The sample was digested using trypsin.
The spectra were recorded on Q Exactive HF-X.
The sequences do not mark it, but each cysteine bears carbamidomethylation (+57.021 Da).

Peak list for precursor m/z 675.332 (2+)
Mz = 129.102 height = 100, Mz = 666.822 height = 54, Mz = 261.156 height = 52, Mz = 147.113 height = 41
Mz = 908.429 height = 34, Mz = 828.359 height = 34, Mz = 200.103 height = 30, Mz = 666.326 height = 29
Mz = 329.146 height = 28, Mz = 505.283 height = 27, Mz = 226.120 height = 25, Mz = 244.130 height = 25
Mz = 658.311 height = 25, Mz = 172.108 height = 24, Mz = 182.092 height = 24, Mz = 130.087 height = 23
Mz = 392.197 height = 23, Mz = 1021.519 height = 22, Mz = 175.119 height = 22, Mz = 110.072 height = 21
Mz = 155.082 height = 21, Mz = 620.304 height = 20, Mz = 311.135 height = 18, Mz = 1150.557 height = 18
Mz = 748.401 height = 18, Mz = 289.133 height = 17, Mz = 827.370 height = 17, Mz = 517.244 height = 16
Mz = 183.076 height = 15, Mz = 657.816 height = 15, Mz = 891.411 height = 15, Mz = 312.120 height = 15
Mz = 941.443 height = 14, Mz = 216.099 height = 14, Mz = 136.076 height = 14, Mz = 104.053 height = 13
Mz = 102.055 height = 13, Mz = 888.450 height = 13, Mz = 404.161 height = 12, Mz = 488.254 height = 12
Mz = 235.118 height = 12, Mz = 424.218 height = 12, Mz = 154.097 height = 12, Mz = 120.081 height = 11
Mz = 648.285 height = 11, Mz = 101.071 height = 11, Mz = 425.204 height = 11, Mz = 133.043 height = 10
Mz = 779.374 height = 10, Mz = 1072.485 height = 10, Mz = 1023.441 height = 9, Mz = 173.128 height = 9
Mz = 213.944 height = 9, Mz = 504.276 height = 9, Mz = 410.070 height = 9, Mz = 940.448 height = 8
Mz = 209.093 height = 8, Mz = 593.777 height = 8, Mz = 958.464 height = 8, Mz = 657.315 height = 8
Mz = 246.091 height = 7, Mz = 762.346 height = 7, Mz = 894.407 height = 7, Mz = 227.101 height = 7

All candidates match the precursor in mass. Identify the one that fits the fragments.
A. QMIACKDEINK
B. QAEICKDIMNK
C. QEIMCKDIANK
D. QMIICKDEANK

B, i.e. QAEICKDIMNK. b and y ions matched in the spectrum: 2 for A, 12 for B, 2 for C and 2 for D.

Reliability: confident, 99%
Ions assigned: 129.102 y1-H2O, 666.822 p-NH3++, 261.156 y2, 147.113 y1, 908.429 y7, 828.359 b7-NH3, 200.103 b2, 666.326 p-H2O++, 329.146 b3, 505.283 y4, 244.130 y2-NH3, 172.108 a2, 182.092 b2-H2O, 130.087 y1-NH3, 392.197 y3, 1021.519 y8, 620.304 y5, 311.135 b3-H2O, 1150.557 y9, 748.401 y6, 289.133 CK internal, 827.370 b7-H2O, 517.244 ICKD internal, 183.076 b2-NH3, 891.411 y7-NH3, 312.120 b3-NH3, 941.443 b8-NH3, 104.053 imm M, 102.055 imm E, 404.161 CKD internal, 488.254 y4-NH3, 424.218 b4-H2O, 101.071 a1, 425.204 b4-NH3, 133.043 imm C(cam), 1072.485 b9-NH3, 940.448 b8-H2O, 958.464 b8, 246.091 MN internal